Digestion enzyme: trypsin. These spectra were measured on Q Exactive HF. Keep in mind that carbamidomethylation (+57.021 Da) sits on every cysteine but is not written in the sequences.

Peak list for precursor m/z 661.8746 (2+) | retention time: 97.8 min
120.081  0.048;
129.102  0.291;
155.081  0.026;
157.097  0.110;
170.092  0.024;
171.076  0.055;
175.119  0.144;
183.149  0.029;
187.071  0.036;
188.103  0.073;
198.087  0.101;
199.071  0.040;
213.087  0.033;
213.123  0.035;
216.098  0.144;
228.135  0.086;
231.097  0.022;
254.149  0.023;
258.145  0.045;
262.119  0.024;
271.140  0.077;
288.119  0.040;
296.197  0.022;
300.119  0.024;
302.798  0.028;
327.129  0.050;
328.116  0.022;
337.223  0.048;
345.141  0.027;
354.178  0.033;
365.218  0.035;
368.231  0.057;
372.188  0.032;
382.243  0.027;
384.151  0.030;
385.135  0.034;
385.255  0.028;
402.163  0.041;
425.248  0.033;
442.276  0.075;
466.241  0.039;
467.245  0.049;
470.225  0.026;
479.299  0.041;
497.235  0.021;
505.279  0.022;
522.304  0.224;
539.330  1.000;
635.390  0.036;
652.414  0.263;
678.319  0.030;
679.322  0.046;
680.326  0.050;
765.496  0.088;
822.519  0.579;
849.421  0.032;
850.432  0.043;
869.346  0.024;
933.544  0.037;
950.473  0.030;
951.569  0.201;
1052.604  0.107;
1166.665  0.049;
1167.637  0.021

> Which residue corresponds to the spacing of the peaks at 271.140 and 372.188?
Delta = 101.048; match: threonine (T) (residue mass 101.048).

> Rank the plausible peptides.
{"GVNTEGLLPGPLR": "99%"}

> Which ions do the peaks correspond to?
539.330 y5, 822.519 y8, 129.102 a2, 652.414 y6, 522.304 y5-NH3, 951.569 y9, 216.098 int NT, 175.119 y1, 157.097 b2, 1052.604 y10, 198.087 int NT-H2O, 765.496 y7, 271.140 b3, 442.276 y4, 188.103 int NT-CO, 368.231 y3-NH3, 327.129 int NTE-H2O, 402.163 int NTEG, 288.119 int TEG, 933.544 y9-H2O, 187.071 int EG, 635.390 y6-NH3, 365.218 int LPGP, 354.178 b4-H2O, 425.248 y4-NH3, 213.087 int TE-H2O, 372.188 b4, 385.255 y3, 345.141 int NTE, 155.081 int PG, 231.097 int TE

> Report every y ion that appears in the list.
y1, y3, y4, y5, y6, y7, y8, y9 and y10.

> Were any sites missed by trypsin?
There are none.

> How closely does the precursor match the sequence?
Expected m/z 661.8750; deviation -0.6 ppm.

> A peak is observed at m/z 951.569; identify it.
At m/z 951.569 the ion is y9, which denotes the last 9 residues (EGLLPGPLR), charge 1+.